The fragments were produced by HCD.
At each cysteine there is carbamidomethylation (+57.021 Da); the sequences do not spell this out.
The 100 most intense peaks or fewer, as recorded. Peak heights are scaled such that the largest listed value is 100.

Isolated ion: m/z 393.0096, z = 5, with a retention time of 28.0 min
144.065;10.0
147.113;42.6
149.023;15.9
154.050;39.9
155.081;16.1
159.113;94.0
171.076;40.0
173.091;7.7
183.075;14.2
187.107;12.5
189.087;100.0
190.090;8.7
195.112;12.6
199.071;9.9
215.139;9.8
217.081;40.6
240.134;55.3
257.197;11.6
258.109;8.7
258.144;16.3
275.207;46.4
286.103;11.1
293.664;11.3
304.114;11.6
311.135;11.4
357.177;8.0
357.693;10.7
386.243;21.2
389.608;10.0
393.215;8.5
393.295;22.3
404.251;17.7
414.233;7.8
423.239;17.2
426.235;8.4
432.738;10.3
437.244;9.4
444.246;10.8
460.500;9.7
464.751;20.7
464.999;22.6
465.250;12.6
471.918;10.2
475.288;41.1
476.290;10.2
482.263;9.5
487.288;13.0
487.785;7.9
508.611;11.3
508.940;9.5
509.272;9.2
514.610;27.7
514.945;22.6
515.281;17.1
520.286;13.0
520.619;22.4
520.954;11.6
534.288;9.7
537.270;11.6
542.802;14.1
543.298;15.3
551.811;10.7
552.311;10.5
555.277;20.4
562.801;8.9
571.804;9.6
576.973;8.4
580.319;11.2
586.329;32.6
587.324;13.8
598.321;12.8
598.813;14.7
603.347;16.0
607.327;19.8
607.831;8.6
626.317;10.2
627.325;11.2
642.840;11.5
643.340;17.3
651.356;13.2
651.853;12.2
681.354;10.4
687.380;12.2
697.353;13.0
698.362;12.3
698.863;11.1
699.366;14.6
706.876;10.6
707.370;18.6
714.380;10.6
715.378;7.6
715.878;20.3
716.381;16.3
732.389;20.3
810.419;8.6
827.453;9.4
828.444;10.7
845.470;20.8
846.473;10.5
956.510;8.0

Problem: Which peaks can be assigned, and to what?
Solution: 147.113 -> y1 +K, 275.207 -> y2 +K, 404.251 -> y3 +E, 475.288 -> y4 +A, 603.347 -> y5 +Q, 732.389 -> y6 +E, 845.470 -> y7 +L, 423.239 -> y7++, 487.288 -> y8++ +K, 551.811 -> y9++ +E, 651.356 -> y11++ +AQ, 715.878 -> y12++ +E, 520.286 -> y13+++ +K, 217.081 -> b2 +SE, 304.114 -> b3 +S, 257.197 -> y2-H2O, 386.243 -> y3-H2O, 293.664 -> y5-NH3++, 714.380 -> y6-H2O, 357.693 -> y6-H2O++, 828.444 -> y7-NH3, 414.233 -> y7-H2O++, 542.802 -> y9-H2O++, 543.298 -> y9-NH3++, 607.327 -> y10-NH3++, 642.840 -> y11-NH3++, 706.876 -> y12-H2O++, 707.370 -> y12-NH3++, 199.071 -> b2-H2O, 286.103 -> b3-H2O, 357.177 -> b7-H2O++, 189.087 -> a2, 389.608 -> p-NH3^5, 159.113 -> int(SV-CO), 187.107 -> int(SV), 240.134 -> int(KE-H2O), 258.109 -> int(QE), 258.144 -> int(KE), 444.246 -> int(ESVK), 190.090 -> a2 13C, 476.290 -> y4 13C, 487.785 -> y8++ 13C, 520.619 -> y13+++ 13C, 520.954 -> y13+++ 13C2, 552.311 -> y9++ 13C, 607.831 -> y10-NH3++ 13C, 643.340 -> y11-NH3++ 13C, 651.853 -> y11++ 13C, 715.378 -> y6-H2O 13C, 716.381 -> y12++ 13C, 846.473 -> y7 13C

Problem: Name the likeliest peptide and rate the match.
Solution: SESVKEAQEKLEQAEKK
Confidence in the match: 0.99
Lower-ranked matches: none

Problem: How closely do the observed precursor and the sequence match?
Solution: Calculated m/z 393.0095 implies an error of +0.2 ppm.

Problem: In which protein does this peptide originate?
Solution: Tropomyosin beta chain (TPM2, P07951), residues 61 to 77.

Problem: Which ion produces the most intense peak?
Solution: The ion a2 accounts for m/z 189.087: the first 2 residues (SE), charge 1+, minus CO.